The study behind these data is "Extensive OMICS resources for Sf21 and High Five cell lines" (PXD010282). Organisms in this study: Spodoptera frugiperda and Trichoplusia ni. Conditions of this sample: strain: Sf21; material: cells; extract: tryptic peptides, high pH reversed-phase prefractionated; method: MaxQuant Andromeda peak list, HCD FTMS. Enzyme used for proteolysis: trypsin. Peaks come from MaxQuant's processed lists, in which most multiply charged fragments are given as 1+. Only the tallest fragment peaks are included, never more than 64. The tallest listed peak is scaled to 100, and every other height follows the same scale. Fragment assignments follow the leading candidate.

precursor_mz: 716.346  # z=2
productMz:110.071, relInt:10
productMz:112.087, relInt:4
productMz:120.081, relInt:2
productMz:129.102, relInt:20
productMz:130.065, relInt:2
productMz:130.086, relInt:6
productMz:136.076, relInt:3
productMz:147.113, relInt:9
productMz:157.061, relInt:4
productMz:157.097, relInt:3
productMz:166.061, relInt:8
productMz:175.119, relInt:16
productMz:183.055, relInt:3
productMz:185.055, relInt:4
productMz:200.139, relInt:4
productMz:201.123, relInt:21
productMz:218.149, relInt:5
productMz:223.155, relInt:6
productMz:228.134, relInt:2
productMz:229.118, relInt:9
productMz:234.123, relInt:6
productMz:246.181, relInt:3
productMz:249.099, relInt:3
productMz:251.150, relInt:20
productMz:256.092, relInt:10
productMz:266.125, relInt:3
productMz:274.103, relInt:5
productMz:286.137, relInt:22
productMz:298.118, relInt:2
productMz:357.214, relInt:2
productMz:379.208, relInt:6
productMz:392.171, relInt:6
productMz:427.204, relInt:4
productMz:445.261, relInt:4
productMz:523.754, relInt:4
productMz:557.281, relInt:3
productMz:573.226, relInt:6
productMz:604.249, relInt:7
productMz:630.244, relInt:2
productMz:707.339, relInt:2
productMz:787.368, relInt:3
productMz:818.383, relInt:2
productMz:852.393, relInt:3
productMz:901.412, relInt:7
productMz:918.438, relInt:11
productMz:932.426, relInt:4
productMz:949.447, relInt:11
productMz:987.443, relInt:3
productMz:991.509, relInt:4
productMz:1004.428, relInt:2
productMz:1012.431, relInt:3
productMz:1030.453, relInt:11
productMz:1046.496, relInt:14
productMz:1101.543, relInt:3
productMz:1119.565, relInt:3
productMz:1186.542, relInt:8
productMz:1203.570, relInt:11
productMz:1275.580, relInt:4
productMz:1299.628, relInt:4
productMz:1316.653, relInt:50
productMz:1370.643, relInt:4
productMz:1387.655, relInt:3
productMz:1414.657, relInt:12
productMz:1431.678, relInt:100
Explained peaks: {"y1": 175.119, "y3": 392.171, "y5": 604.249, "y7": 818.383, "y8": 932.426, "parent-H2O²⁺": 707.339, "R-NH3 immonium": 112.087}
Match: KEELNTLPDC[Carbamidomethyl]GR
ID confidence: 90%
PTMs: carbamidomethylation on C10; Elemental formula: C58H98N18O22S; Calculated mass: 1430.6824 Da; Matched intensity: 8%; Bond coverage: 5 of 11; Precursor neutral mass: 1430.677 Da; Residues whose order the peaks leave open: K1-L4, T6-L7, P8-D9, C10-G11